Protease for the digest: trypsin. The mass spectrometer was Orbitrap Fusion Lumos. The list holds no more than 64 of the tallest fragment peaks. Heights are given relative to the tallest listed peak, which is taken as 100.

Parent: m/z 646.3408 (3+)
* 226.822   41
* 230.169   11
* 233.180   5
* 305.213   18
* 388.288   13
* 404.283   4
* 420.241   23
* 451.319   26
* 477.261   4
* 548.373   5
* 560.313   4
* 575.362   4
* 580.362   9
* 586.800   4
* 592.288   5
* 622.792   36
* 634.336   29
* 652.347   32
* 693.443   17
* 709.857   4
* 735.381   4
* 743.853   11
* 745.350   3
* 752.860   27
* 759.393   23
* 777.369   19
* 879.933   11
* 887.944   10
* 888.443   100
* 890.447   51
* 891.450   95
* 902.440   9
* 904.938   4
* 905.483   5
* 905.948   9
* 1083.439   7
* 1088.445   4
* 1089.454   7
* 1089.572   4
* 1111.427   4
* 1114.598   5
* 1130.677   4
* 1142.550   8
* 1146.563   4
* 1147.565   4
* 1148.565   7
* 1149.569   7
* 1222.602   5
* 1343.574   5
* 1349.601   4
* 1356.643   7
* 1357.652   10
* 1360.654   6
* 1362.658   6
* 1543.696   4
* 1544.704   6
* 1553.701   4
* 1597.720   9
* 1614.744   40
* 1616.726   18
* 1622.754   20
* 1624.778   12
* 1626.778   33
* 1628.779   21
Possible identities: {"[TMTpro]-DVDTLGMADIEK[TMTpro] plus a sodium ion in place of a proton (+21.982 Da), site not determined": "90%"}
Neutral mass: 1936.001 Da
What each peak is:
| m/z | ion |
|---|---|
| 305.21 | whole tag |
| 420.24 | b1 |
| 451.32 | y1 |
| 580.36 | y2 |
| 634.34 | b3 |
| 652.35 | y9^2 |
| 693.44 | y3 |
| 709.86 | y10^2 |
| 735.38 | b4 |
| 759.39 | y11^2 |
| 905.48 | b6 |
| 1357.65 | b10 |